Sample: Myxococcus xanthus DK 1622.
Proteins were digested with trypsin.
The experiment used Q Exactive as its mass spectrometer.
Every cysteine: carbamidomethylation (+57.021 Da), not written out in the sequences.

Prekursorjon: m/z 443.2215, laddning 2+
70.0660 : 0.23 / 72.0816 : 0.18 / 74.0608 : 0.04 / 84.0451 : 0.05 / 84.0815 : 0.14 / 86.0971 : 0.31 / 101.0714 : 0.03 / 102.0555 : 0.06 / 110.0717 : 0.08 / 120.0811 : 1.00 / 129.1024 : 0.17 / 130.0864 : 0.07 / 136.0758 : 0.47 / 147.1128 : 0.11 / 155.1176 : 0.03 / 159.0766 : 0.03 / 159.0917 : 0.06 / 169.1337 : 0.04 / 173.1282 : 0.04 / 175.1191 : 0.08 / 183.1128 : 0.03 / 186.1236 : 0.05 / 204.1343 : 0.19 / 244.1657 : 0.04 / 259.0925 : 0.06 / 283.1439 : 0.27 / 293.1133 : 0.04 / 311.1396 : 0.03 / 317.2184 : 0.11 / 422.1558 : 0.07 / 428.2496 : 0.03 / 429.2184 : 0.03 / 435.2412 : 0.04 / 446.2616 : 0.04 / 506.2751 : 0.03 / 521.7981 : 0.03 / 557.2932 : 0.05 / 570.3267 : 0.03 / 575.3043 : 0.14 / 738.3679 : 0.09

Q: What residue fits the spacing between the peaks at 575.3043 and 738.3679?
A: The peaks are 163.0636 apart, matching tyrosine (Y) with residue mass 163.0633.

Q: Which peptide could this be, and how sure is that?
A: FYEEIGK, almost certain, 99%

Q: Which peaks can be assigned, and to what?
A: Imm-E-18 (84.0451); Imm-K-17 (84.0815); Imm-L/I (86.0971); Imm-E (102.0555); Imm-F (120.0811); y1-18 (129.1024); y1-17 (130.0864); Imm-Y (136.0758); y1 (147.1128); y2-18 (186.1236); y2 (204.1343); internal EE (259.0925); a2 (283.1439); internal YE (293.1133); b2 (311.1396); y3 (317.2184); internal YEE (422.1558); y4-18 (428.2496); y4 (446.2616); y5-18 (557.2932); y5 (575.3043); y6 (738.3679)

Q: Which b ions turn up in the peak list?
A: b2.